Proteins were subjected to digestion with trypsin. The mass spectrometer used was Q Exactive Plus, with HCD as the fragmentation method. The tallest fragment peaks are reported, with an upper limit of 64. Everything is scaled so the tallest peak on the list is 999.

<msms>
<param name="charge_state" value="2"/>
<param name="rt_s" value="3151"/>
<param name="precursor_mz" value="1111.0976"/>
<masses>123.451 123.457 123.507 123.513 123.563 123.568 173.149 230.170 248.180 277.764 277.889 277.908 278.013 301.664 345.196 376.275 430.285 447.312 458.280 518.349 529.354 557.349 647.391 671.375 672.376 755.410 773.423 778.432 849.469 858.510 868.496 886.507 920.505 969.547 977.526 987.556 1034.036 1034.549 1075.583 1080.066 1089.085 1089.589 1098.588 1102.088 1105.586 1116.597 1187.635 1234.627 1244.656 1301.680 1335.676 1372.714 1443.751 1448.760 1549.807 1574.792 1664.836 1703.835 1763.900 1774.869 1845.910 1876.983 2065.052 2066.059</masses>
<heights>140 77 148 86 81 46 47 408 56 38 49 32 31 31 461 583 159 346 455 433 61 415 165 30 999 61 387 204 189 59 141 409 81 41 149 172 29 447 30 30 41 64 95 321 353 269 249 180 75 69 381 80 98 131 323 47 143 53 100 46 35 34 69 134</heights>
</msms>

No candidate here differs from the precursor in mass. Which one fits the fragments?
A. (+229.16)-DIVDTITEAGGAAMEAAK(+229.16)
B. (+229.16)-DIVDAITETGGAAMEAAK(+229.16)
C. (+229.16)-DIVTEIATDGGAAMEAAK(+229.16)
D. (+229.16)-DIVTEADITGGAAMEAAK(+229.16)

Candidate A: (+229.16)-DIVDTITEAGGAAMEAAK(+229.16). Matches among the b and y ions: 34 for A, 26 for B, 24 for C and 24 for D.

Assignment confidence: very high
Peak annotations:
y1 376.275
y2 447.312
y3 518.349
y4 647.391
y5 778.432
y6 849.469
y7 920.505
y8 977.526
y9 1034.549
y10 1105.586
y11 1234.627
y12 1335.676
y13 1448.760
y14 1549.807
y15 1664.836
y16 1763.900
y17 1876.983
b1 345.196
b2 458.280
b3 557.349
b4 672.376
b5 773.423
b6 886.507
b7 987.556
b8 1116.597
b9 1187.635
b10 1244.656
b11 1301.680
b12 1372.714
b13 1443.751
b14 1574.792
b15 1703.835
b16 1774.869
b17 1845.910
b5-H2O 755.410
b6-H2O 868.496
b7-H2O 969.547
b8-H2O 1098.588
a2 430.285
a3 529.354
a6 858.510
prec-H2O(2+) 1102.088
intact tag 230.170